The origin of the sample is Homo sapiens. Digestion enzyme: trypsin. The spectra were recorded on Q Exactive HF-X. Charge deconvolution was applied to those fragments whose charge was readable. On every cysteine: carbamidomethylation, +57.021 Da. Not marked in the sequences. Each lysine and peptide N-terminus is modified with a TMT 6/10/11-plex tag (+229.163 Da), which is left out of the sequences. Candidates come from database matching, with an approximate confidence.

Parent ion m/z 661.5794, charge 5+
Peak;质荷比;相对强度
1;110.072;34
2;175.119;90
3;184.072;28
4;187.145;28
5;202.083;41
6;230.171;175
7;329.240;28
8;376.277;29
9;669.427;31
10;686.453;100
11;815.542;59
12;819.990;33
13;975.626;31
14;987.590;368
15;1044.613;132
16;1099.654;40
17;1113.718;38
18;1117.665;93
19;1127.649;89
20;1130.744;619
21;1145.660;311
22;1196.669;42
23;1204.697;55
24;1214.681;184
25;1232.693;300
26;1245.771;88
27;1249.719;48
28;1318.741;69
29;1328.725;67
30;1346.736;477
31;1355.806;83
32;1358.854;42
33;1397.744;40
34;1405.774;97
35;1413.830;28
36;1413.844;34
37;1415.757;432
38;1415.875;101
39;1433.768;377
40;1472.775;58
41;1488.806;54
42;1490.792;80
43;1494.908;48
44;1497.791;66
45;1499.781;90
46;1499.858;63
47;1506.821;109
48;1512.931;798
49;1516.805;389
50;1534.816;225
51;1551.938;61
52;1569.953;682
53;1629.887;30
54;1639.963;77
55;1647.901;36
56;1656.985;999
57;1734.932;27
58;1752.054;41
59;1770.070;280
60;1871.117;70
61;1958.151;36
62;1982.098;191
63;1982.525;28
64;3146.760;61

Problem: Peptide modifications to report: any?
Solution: Yep: deamidation on N5.

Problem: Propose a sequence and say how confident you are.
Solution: VKEGN(deam)GTSNSTLSGPGLDSKPGKR (0.98)

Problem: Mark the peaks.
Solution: {"y(1)": 175.12, "y(4)": 686.45, "y(6)": 1130.74, "y(7)": 1245.77, "y(8)": 1358.85, "y(9)": 1415.88, "y(10)": 1512.93, "y(11)": 1569.95, "y(12)": 1656.99, "y(13)": 1770.07, "y(14)": 1871.12, "y(15)": 1958.15, "b(1)": 329.24, "b(3)": 815.54, "b(5)": 987.59, "b(6)": 1044.61, "b(7)": 1145.66, "b(8)": 1232.69, "b(9)": 1346.74, "b(10)": 1433.77, "b(11)": 1534.82, "b(12)": 1647.90, "b(13)": 1734.93, "y(4)-NH3": 669.43, "y(6)-NH3": 1113.72, "y(10)-H2O": 1494.91, "y(11)-H2O": 1551.94, "y(12)-NH3": 1639.96, "y(12)-H2O^2+": 819.99, "y(13)-H2O": 1752.05, "b(7)-H2O": 1127.65, "b(8)-H2O": 1214.68, "b(9)-H2O": 1328.73, "b(10)-H2O": 1415.76, "b(11)-H2O": 1516.81, "b(12)-H2O": 1629.89, "a(7)": 1117.67, "a(8)": 1204.70, "a(9)": 1318.74, "a(10)": 1405.77, "a(11)": 1506.82, "int SN-H2O": 184.07, "int SN": 202.08, "cleaved tag": 230.17}

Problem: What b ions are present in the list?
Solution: b1, b3, b5, b6, b7, b8, b9, b10, b11, b12 and b13.

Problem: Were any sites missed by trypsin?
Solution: The enzyme failed to cut after K2 and K23, giving a count of 2.

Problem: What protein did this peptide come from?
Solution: Mediator of RNA polymerase II transcription subunit 1 (MED1, Q15648), residues 972 to 995.

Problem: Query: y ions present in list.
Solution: y1, y4, y6, y7, y8, y9, y10, y11, y12, y13, y14 and y15.